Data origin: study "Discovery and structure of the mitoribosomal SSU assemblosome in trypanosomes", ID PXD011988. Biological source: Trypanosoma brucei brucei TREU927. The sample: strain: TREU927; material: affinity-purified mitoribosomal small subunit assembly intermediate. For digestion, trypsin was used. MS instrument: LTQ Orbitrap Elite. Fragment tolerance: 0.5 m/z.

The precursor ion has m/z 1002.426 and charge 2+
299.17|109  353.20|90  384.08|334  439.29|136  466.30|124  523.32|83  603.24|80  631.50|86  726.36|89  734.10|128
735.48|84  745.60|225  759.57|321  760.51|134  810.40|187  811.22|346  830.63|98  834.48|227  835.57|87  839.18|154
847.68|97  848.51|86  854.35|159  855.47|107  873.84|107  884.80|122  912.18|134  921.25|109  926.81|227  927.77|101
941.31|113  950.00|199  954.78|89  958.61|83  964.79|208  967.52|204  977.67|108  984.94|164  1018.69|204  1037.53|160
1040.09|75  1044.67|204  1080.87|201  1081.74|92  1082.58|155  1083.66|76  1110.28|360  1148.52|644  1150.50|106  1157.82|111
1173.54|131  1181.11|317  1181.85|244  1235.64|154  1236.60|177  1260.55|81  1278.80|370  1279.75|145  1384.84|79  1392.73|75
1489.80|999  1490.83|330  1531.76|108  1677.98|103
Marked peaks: 854.35 (y7) | 967.52 (y8) | 1082.58 (y9) | 1181.85 (y10) | 1278.80 (y11) | 1392.73 (y12) | 1489.80 (y13) | 745.60 (y13++) | 811.22 (y14++) | 921.25 (y16++) | 384.08 (b3) | 726.36 (b6) | 1037.53 (b9) | 1150.50 (b10) | 1531.76 (b13) | 1260.55 (y11-H2O) | 299.17 (a2) | 855.47 (y7 iso1) | 1083.66 (y9 iso1) | 1279.75 (y11 iso1) | 1490.83 (y13 iso1)
Candidate sequences:
1. YYGMPNPVDLHEDYGFS 99%
Mods: none; Calculated monoisotopic mass: 2002.8407 Da; Share of listed intensity explained: 40%; Bonds covered: 10 of 16; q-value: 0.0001; Protein match: Uncharacterized protein (Tb09.211.1880, Q38DW6); Protein positions: 513-529; Species: Trypanosoma brucei; Residues the ladder does not order: Y2-G3, H11-D13, Y14-S17